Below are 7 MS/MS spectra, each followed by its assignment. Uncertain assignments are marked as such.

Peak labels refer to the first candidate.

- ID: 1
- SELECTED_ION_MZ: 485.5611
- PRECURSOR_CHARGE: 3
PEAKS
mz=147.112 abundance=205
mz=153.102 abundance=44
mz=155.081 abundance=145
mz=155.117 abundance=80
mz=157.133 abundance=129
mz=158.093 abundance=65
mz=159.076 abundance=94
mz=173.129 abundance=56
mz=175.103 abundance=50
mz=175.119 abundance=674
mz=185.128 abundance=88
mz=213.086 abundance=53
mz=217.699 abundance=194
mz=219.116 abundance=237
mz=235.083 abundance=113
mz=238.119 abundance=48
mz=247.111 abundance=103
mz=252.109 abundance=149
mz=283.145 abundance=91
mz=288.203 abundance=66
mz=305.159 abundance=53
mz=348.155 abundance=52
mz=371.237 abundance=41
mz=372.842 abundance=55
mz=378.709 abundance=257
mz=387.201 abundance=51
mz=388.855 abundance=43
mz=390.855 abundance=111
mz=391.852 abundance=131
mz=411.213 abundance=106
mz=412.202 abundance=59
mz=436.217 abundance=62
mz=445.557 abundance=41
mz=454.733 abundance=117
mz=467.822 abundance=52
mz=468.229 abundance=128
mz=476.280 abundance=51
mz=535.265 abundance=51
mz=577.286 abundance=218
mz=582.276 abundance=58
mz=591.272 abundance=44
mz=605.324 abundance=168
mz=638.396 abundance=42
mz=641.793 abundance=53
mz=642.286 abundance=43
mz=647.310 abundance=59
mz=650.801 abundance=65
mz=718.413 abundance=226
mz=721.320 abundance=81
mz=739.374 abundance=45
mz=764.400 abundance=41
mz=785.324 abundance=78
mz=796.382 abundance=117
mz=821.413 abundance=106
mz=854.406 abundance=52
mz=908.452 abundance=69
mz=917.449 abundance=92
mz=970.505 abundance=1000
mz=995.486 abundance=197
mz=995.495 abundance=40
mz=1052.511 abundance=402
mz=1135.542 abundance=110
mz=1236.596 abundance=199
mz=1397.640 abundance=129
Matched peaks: {"147.11": "y1", "764.40": "y7", "821.41": "y8", "411.21": "y8²⁺", "908.45": "y9", "454.73": "y9²⁺", "995.49": "y10", "1052.51": "y11", "577.29": "y12²⁺", "650.80": "y13²⁺", "1397.64": "y14", "155.08": "b2", "1135.54": "y12-H2O", "1236.60": "y13-CH4SO", "641.79": "y13-H2O²⁺", "642.29": "y13-NH3²⁺", "238.12": "b3-CH4SO"}
Proposed sequence: GPM(ox)TGSSGGDR(me2)GGFK
Confidence in the match: moderate

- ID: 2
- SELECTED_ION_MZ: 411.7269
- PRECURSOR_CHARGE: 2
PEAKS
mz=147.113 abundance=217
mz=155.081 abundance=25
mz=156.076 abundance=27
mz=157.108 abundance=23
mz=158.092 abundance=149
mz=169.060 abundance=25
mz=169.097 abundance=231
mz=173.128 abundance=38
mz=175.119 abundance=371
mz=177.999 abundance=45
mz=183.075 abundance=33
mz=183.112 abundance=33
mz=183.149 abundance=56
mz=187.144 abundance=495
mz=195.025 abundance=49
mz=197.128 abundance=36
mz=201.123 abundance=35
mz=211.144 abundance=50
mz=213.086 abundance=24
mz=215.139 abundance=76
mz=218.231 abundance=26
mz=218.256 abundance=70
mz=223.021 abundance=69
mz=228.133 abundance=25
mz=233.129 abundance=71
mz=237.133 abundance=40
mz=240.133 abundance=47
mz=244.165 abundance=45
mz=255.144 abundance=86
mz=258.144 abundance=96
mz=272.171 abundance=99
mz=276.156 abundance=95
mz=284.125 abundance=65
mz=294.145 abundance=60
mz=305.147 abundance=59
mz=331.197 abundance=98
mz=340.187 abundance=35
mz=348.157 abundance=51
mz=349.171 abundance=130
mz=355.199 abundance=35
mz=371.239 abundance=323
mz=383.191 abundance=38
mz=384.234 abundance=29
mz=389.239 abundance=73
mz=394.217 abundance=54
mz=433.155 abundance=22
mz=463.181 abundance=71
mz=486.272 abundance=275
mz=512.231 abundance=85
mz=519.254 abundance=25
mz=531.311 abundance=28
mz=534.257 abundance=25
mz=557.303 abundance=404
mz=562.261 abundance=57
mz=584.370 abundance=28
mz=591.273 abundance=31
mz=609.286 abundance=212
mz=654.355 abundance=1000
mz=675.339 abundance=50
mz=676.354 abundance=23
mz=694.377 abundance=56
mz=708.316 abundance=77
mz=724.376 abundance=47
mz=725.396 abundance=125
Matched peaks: {"175.12": "y1", "272.17": "y2", "371.24": "y3", "557.30": "y5", "654.36": "y6", "725.40": "y7", "169.10": "b2", "157.11": "y1-H2O", "158.09": "y1-NH3", "255.14": "y2-NH3", "197.13": "internal VP", "240.13": "internal APA", "284.13": "internal PAD", "383.19": "internal PADV"}
Proposed sequence: PAPADVPR
Confidence in the match: very high
Calculated monoisotopic mass: 821.4396 Da
Explained intensity: 46%
Order taken from the database: A4-D5

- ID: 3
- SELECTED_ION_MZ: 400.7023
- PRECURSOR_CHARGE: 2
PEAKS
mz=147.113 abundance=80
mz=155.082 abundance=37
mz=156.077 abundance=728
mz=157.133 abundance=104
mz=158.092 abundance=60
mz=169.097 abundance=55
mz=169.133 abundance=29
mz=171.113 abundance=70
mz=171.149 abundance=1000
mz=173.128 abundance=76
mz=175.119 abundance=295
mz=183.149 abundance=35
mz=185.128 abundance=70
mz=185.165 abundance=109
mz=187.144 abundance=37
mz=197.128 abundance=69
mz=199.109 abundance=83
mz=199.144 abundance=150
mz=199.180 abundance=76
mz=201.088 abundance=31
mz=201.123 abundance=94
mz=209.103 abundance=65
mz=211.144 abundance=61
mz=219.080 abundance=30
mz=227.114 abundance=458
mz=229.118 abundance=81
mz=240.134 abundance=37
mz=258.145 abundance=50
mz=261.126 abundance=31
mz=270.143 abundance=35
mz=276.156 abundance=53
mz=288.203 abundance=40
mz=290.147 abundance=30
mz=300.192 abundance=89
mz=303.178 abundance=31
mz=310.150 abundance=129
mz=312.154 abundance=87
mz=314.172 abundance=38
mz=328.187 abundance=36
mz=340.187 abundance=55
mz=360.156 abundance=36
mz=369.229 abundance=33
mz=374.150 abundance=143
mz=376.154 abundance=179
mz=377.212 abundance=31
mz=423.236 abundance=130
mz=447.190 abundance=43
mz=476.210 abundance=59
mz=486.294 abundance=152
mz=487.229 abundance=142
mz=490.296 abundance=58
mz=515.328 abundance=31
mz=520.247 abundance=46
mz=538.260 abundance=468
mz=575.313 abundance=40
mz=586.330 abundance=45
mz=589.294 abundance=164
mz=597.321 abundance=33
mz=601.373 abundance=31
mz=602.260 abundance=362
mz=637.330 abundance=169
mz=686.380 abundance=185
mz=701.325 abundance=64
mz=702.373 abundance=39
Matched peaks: {"156.08": "y1", "227.11": "y2", "374.15": "y3", "487.23": "y4", "602.26": "y5", "701.33": "y6", "199.14": "b2", "314.17": "b3", "209.10": "y2-H2O", "310.15": "y3-CH4SO", "423.24": "y4-CH4SO", "538.26": "y5-CH4SO", "637.33": "y6-CH4SO", "171.15": "a2", "201.12": "internal DL-CO", "219.08": "internal M(ox)A", "229.12": "internal DL", "261.13": "internal LM(ox)", "328.19": "internal VDL", "376.15": "internal DLM(ox)", "447.19": "internal DLM(ox)A"}
Proposed sequence: VVDLM(ox)AH
Confidence in the match: very high
Calculated monoisotopic mass: 799.3898 Da
Explained intensity: 61%
Order taken from the database: none

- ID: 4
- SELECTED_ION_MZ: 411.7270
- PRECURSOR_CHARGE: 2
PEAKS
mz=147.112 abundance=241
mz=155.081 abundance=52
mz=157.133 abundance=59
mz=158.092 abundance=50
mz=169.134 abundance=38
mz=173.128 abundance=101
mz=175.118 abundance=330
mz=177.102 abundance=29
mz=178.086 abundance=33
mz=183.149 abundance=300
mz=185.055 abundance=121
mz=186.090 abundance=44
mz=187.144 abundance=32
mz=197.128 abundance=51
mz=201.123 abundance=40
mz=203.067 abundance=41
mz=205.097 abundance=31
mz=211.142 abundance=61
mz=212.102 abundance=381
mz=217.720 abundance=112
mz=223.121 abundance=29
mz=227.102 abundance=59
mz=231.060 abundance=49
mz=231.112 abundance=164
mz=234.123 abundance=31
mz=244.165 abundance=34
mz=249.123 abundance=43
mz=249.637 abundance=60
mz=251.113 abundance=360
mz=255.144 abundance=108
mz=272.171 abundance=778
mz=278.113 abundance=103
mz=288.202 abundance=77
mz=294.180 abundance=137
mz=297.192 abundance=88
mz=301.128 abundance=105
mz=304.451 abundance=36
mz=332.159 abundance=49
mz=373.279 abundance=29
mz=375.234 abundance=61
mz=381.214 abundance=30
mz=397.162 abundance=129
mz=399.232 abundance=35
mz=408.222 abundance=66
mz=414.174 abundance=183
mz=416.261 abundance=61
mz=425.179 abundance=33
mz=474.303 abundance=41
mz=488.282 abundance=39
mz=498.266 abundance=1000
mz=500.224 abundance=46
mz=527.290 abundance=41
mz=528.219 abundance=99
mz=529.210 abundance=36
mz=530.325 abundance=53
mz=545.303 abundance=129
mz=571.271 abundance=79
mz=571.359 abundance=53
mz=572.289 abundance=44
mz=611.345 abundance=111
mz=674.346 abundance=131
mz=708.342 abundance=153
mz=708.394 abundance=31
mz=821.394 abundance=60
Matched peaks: {"175.12": "y1", "272.17": "y2", "498.27": "y4", "249.64": "y4²⁺", "611.35": "y5", "212.10": "b3", "158.09": "y1-NH3", "255.14": "y2-NH3"}
Proposed sequence: GGPLPEPR
Confidence in the match: high
Calculated monoisotopic mass: 821.4396 Da
Explained intensity: 39%
Order taken from the database: G1-P3, P5-E6

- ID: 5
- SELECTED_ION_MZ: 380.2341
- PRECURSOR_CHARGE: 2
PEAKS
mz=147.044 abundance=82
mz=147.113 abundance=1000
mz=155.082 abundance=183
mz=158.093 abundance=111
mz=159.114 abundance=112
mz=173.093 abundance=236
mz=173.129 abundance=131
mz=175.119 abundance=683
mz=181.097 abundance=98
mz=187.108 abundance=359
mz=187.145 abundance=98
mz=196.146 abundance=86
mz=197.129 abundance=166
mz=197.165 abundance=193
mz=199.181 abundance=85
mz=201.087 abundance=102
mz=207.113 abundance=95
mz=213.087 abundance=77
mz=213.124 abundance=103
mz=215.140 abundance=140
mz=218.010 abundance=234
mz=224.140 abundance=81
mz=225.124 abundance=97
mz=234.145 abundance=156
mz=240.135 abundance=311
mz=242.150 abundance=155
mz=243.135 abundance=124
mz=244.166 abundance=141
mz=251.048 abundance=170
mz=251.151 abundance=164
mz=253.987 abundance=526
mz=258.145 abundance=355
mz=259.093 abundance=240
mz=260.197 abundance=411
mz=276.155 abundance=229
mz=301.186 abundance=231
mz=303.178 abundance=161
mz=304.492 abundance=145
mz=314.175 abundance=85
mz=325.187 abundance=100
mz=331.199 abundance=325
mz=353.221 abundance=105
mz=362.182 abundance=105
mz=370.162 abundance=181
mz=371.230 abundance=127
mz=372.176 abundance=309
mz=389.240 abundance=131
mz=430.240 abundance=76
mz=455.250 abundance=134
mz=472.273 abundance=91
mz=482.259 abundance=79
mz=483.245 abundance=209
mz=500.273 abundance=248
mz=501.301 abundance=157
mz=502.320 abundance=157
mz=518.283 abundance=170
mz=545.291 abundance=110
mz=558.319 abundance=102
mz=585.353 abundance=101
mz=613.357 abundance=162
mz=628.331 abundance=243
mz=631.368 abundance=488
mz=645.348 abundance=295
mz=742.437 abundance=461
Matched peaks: {"147.11": "y1", "276.16": "y2", "389.24": "y3", "502.32": "y4", "258.15": "b3", "371.23": "b4", "613.36": "b6", "240.14": "b3-H2O", "353.22": "b4-H2O"}
Proposed sequence: GISILEK
Confidence in the match: very low
Runners-up: SGLELLK (very low)
More than one peptide fits the precursor and some of the fragments.

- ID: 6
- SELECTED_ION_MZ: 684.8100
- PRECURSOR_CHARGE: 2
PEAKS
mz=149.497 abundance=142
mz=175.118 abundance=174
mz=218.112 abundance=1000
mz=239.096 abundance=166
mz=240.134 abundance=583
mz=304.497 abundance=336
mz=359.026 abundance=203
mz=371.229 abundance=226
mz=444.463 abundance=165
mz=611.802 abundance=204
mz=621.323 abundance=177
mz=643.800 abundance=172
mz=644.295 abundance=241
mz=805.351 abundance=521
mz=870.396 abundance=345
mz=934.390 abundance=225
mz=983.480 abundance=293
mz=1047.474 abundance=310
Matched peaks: {"175.12": "y1"}
Proposed sequence: AEDTKM(ox)Q(deam)EIMR
Confidence in the match: very low
Runners-up: AEDTKMQ(deam)EIM(ox)R (very low)
The peaks do not settle the modification site.

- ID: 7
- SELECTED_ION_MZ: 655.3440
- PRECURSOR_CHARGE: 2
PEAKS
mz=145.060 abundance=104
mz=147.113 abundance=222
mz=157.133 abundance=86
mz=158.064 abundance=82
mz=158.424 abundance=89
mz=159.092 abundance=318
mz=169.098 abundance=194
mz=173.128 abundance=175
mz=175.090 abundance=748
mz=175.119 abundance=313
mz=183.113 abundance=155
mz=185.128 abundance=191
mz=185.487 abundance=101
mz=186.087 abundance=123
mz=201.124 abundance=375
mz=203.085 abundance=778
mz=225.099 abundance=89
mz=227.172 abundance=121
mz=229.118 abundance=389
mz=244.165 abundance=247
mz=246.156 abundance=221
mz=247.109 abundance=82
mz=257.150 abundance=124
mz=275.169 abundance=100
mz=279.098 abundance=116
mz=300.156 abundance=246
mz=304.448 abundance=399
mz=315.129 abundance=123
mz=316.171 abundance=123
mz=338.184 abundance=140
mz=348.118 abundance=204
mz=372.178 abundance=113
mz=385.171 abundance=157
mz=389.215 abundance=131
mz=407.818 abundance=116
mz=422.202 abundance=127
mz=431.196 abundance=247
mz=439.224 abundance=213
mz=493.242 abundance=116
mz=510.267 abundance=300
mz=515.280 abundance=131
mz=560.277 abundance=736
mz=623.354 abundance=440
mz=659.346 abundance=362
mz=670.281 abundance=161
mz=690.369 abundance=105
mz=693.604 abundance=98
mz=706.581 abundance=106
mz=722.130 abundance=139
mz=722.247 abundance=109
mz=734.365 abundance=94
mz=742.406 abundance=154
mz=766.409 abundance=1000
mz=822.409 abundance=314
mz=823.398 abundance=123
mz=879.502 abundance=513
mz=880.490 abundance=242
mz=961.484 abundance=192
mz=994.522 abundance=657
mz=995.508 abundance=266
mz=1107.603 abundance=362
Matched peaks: {"175.12": "y1", "338.18": "y2", "439.22": "y3", "510.27": "y4", "623.35": "y5", "766.41": "y6", "879.50": "y7", "994.52": "y8", "1107.60": "y9", "203.09": "b2", "316.17": "b3", "431.20": "b4", "422.20": "y3-NH3", "493.24": "y4-NH3", "175.09": "a2", "157.13": "internal AL-CO", "185.13": "internal AL", "201.12": "internal LD-CO", "229.12": "internal LD", "257.15": "internal IE(me)", "300.16": "internal ALD", "372.18": "internal DIE(me)"}
Proposed sequence: MALDIE(me)IATYR
Confidence in the match: high
Calculated monoisotopic mass: 1308.6748 Da
Explained intensity: 52%
Order taken from the database: M1-A2

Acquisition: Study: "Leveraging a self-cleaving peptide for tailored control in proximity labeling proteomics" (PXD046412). Organism of origin: Homo sapiens. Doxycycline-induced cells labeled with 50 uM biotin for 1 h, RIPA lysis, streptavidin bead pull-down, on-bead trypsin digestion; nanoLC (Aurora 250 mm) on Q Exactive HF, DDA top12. Protease: trypsin. The mass spectrometer used for acquisition was Q Exactive HF. The software merged each recognised isotope cluster into one peak at charge 1.